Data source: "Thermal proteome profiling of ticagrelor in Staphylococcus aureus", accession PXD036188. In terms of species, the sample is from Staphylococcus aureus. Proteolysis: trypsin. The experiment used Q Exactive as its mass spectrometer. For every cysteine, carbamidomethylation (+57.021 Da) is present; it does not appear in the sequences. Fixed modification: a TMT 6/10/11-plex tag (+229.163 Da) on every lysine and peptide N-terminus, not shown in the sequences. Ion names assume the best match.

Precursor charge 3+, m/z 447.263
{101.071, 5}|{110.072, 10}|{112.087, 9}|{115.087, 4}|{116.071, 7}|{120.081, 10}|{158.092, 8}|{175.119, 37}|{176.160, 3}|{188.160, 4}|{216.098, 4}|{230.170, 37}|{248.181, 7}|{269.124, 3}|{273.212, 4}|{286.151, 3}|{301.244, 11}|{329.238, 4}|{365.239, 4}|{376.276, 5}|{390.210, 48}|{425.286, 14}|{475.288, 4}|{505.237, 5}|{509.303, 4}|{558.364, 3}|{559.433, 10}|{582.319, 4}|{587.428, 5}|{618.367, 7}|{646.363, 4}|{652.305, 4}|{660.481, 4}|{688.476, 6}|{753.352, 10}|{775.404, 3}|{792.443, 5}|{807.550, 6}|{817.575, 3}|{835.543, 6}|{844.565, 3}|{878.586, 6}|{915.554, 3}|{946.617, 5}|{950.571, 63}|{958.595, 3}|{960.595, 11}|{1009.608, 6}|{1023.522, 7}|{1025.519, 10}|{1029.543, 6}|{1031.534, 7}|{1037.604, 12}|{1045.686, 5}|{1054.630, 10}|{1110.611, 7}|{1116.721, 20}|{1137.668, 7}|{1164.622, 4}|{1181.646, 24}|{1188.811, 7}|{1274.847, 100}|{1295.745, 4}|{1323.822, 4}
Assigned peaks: y1 +R at 175.119, y3 +SQ at 390.210, y4 +D at 505.237, y5 +F at 652.305, y6 +T at 753.352, b1 +K at 587.428, b2 +T at 688.476, b3 +F at 835.543, b4 +D at 950.571, b5 +S at 1037.604, y1-NH3 at 158.092, y2-NH3 at 286.151, a1 at 559.433, a2 at 660.481, a3 at 807.550, a5 at 1009.608, immonium Q at 101.071, immonium R-NH3 at 112.087, immonium F at 120.081, tag ion at 230.170
Best hit: KTFDSQR
Confidence: 0.99
Mods: only the fixed ones
Theoretical neutral mass: 1338.7661 Da
Bond coverage: 6 of 6
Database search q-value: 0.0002
Measured neutral mass: 1338.767 Da
Residues the ladder does not order: none